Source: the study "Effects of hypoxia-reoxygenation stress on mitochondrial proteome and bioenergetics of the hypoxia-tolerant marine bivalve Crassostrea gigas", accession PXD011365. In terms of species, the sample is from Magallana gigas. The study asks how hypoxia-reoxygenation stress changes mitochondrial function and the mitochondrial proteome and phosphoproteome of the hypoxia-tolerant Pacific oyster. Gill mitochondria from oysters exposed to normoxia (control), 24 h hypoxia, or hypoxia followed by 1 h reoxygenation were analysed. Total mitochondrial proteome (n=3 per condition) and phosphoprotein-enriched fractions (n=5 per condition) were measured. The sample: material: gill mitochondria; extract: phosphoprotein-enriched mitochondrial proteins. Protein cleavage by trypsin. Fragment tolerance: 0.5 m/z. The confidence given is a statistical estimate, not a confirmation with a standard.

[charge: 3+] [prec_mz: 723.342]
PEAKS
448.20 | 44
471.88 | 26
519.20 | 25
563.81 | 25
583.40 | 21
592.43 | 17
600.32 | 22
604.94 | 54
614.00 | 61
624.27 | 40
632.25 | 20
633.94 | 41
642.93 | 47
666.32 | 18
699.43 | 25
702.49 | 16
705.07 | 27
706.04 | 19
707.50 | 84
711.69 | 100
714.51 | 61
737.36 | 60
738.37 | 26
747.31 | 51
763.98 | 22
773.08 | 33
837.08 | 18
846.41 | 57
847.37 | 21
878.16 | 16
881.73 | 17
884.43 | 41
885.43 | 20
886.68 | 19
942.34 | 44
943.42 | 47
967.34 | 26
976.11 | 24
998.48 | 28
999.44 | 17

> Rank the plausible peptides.
GPQLYHMDPSGTFIQYDAK (confidence 0.99)

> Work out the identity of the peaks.
471.88 (b8++) | 563.81 (b10++) | 583.40 (b11-H2O++) | 592.43 (b11++) | 614.00 (y11++) | 624.27 (y5) | 642.93 (b12++) | 737.36 (y6) | 738.37 (y6 isotope) | 763.98 (b14-H2O++) | 773.08 (b14++) | 837.08 (b15++) | 884.43 (y7) | 885.43 (y7 isotope) | 942.34 (b8) | 943.42 (y16++) | 976.11 (b17++)

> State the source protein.
Proteasome subunit alpha type (A0A8W8LRN8), residues 150 to 168; it is shared, with other genes numbering 1.